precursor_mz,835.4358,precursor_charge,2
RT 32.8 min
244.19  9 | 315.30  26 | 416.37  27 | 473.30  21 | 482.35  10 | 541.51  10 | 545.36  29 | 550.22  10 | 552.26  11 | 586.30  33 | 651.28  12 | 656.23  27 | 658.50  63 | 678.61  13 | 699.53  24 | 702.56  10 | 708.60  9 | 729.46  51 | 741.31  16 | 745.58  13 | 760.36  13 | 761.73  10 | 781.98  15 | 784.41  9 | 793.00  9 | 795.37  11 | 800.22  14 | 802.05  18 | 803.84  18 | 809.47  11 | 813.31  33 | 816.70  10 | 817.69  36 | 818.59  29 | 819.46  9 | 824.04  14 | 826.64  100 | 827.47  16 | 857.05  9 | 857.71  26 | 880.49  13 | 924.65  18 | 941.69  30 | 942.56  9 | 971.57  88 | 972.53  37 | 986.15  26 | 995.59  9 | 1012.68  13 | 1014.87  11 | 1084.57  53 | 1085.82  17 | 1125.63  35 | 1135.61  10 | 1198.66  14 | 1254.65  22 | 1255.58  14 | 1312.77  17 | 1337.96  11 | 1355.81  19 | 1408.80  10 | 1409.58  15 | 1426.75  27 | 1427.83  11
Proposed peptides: {"IDEDLLNQALETAPK": "secure"}
Monoisotopic mass: 1668.8570 Da | Precursor mass error: +0.0 ppm | Intensity explained: 57% | Neutral mass: 1668.857 Da | Stretches of unproven order: I1-E3, P14-K15
Annotated peaks: 244.19 y2 | 315.30 y3 | 416.37 y4 | 473.30 b4 | 545.36 y5 | 586.30 b5 | 658.50 y6 | 699.53 b6 | 729.46 y7 | 795.37 b7-H2O | 813.31 b7 | 826.64 precursor-H2O 2+ | 971.57 y9 | 972.53 y9 iso1 | 995.59 b9-NH3 | 1012.68 b9 | 1084.57 y10 | 1125.63 b10 | 1254.65 b11 | 1255.58 b11 iso1 | 1312.77 y12 | 1355.81 b12 | 1408.80 b13-H2O | 1426.75 b13 | 1427.83 b13 iso1

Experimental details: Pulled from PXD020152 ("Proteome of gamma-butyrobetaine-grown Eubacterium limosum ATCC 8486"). The biological material was derived from Eubacterium limosum. Digestion of the proteins employed trypsin. Tandem mass spectra were obtained on Orbitrap Fusion. Fragments were measured at unit resolution, so match them within 0.5 m/z.